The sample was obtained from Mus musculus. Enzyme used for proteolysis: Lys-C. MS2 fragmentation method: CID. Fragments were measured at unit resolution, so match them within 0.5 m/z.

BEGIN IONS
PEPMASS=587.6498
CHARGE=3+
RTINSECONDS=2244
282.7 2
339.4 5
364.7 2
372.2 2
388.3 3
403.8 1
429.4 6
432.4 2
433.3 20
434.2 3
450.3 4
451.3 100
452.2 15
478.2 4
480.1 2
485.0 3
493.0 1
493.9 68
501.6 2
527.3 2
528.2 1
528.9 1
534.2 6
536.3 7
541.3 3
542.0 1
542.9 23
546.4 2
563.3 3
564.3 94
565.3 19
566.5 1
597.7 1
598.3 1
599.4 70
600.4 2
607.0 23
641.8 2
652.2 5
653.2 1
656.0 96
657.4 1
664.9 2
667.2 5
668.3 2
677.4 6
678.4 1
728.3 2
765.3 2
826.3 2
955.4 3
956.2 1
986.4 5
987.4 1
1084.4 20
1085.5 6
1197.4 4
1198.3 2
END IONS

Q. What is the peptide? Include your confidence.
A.
1. [TMTpro]-QPS[Phospho]EEEIIK[TMTpro] 90%

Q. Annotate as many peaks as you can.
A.
451.3 → y(1)
656.0 → b(8)(2+)
564.3 → y(2)
599.4 → b(7)(2+)
493.9 → b(6)-H3PO4(2+)
542.9 → b(6)(2+)
607.0 → b(8)-H3PO4(2+)
1084.4 → b(6)
433.3 → b(1) or y(1)-H2O
565.3 → y(2)+i
452.2 → y(1)+i
429.4 → b(5)-H3PO4(2+)
1085.5 → b(6)+i
677.4 → y(3)
339.4 → y(3)(2+)
986.4 → b(6)-H3PO4
478.2 → b(5)(2+)
1197.4 → b(7)
955.4 → b(5)
664.9 → y(8)(2+)
728.3 → b(4)-H3PO4
1198.3 → b(7)+i
282.7 → y(2)(2+)
678.4 → y(3)+i
987.4 → b(6)-H3PO4+i
956.2 → b(5)+i